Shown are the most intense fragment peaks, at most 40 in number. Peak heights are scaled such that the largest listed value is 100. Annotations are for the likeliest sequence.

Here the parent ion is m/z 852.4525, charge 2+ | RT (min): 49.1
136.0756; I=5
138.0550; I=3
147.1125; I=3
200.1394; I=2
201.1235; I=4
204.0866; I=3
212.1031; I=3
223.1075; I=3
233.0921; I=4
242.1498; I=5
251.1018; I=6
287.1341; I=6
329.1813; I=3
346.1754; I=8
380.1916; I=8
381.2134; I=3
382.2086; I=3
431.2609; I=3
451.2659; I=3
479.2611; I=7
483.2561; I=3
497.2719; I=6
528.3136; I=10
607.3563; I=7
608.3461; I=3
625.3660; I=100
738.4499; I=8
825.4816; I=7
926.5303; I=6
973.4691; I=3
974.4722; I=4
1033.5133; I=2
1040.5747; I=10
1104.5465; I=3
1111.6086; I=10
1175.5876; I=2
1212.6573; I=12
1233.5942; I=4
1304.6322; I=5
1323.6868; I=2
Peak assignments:
| m/z | ion |
|---|---|
| 147.11 | y1 +K |
| 431.26 | y4 +GQV |
| 528.31 | y5 +P |
| 625.37 | y6 +P |
| 738.45 | y7 +L |
| 825.48 | y8 +S |
| 926.53 | y9 +T |
| 1040.57 | y10 +N |
| 1111.61 | y11 +A |
| 1212.66 | y12 +T |
| 251.10 | b2 +YS |
| 1323.69 | y13-NH3 |
| 233.09 | b2-H2O |
| 346.18 | b3-H2O |
| 223.11 | a2 |
| 201.12 | internal-SL |
| 242.15 | internal-LQ |
| 287.13 | internal-TAN |
| 329.18 | internal-SLQ |
| 380.19 | internal-PPGQ |
| 382.21 | internal-PGQV |
| 479.26 | internal-PPGQV |
| 136.08 | imm(Y) |
Proposed peptide: YSLQTANTSLPPGQVK, 99%
PTMs: none | Formula: C75H122N20O25 | Theoretical neutral mass: 1702.8890 Da | Precursor error: +0.8 ppm | Cleavages seen: 11 of 15 | Source protein: Activity-dependent neuroprotector homeobox protein (Adnp, Q9Z103) | Protein positions: 392-407 | Species: Mus musculus | Residues the ladder does not order: Y1-S2, L3-Q4, G13-V15

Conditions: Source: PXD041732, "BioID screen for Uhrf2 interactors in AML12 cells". The sample is from Mus musculus. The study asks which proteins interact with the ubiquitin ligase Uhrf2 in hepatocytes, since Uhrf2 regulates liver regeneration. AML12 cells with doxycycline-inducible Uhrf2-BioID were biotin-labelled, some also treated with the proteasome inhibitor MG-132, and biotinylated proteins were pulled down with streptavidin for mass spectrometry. The sample: strain: AML12; material: hepatocyte cell line cells; genotype: doxycycline-inducible Uhrf2-BioID; treatment: doxycycline + MG-132; dose: doxycycline 10 ug/ml, MG-132 5 uM; medium: DMEM, 10% FBS, 1% penicillin/streptomycin, 50 uM biotin; extract: streptavidin pull-down of biotinylated proteins. enzyme=trypsin. MS/MS acquired on Q Exactive HF.